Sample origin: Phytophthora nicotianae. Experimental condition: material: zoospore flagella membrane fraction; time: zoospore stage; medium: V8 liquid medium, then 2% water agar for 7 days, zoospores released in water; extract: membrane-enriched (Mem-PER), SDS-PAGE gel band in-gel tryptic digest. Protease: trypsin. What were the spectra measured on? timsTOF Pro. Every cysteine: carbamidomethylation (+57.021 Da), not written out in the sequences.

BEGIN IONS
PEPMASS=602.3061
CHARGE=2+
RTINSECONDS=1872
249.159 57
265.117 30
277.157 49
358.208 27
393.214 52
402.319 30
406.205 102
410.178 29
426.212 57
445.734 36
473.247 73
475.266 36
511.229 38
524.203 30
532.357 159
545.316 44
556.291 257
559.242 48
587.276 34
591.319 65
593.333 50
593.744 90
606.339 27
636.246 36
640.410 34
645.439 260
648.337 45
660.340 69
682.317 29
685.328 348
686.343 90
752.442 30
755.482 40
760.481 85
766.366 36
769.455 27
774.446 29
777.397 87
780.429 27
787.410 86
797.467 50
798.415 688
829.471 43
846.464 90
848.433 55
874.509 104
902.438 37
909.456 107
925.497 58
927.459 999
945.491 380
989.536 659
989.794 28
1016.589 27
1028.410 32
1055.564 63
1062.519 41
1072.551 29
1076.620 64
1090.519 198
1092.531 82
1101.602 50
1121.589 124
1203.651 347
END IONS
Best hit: LYQ(deam)IEYAFR - 0.99
Modifications: deamidation on Q3
Formula: C58H82N12O16
Bonds covered: 5 of 8
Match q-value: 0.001
Source protein: Proteasome subunit alpha type (L914_09611, W2IXJ2)
Precursor neutral mass: 1202.598 Da
Residues the ladder does not order: Y6-R9
Labelled peaks: a2 at 249.159; b2 at 277.157; b3 at 406.205; y4 at 556.291; y5 at 685.328; y6 at 798.415; y7-18 at 909.456; y7 at 927.459; y8 at 1090.519